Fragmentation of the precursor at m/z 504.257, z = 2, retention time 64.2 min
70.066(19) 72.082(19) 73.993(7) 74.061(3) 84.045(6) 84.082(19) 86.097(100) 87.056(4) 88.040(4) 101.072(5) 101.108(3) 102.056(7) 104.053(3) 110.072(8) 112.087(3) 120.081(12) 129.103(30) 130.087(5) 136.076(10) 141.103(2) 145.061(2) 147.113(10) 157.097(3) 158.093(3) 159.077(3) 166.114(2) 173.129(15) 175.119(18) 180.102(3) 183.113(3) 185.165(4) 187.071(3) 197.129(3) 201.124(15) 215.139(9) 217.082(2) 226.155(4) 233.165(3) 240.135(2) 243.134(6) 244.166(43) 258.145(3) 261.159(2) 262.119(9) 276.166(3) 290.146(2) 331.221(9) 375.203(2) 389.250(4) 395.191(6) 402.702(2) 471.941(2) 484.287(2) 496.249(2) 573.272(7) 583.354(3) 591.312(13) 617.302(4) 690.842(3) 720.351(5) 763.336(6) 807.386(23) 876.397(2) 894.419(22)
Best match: ISSESDLTR [very high]
Share of listed intensity explained: 48%
Bond coverage: 7 of 8
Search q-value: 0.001
Protein match: Protein TASOR 2 (Tasor2, Q5DTT3)
Observed mass: 1006.499 Da
Fragment matches:
74.061: imm T
84.045: imm E-H2O
86.097: imm L/I
88.040: imm D
102.056: imm E
112.087: imm R-NH3
158.093: y1-NH3
173.129: a2
175.119: y1
183.113: b2-H2O
197.129: internal LT-H2O
201.124: b2
215.139: internal LT
217.082: internal SE
276.166: y2
389.250: y3
395.191: y7-H2O^2
591.312: y5
720.351: y6
807.386: y7
894.419: y8

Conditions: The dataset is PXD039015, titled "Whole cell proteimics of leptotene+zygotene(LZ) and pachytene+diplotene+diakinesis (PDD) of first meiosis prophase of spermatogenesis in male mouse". Source species: Mus musculus. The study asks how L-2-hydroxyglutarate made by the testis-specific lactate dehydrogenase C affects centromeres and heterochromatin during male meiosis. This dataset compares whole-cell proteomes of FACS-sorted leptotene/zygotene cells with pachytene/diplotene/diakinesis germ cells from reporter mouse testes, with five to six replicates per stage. Digestion protease: trypsin. How were the spectra acquired? On Q Exactive Plus, using HCD.